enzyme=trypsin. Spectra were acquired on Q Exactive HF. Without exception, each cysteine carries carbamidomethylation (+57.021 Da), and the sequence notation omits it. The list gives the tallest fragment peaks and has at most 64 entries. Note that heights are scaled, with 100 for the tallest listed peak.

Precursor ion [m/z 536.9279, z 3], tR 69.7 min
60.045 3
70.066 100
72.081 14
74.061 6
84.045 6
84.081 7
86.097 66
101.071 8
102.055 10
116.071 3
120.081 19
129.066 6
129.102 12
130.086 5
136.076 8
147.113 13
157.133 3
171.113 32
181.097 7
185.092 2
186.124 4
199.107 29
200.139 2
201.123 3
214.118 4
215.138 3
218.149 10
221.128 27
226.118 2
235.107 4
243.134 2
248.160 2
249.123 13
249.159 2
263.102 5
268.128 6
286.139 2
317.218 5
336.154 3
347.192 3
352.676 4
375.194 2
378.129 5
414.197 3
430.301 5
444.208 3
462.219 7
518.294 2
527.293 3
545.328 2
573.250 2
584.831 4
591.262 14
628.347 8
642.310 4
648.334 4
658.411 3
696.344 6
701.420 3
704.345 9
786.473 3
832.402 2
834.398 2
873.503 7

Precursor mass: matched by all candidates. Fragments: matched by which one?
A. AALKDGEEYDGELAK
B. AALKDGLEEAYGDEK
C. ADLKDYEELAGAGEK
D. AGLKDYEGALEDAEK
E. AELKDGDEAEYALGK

Candidate D.

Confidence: highly likely
Peak annotations:
mz,ion
74.061,y1++
84.045,immonium E-H2O
84.081,immonium K-NH3
86.097,immonium L/I
101.071,a2
102.055,immonium E
129.066,b2
129.102,y1-H2O
130.086,y1-NH3
136.076,immonium Y
147.113,y1
347.192,y3
352.676,y6++
444.208,y4-H2O
462.219,y4
573.250,y5-H2O
591.262,y5
648.334,b6
704.345,y6
832.402,y8
834.398,b8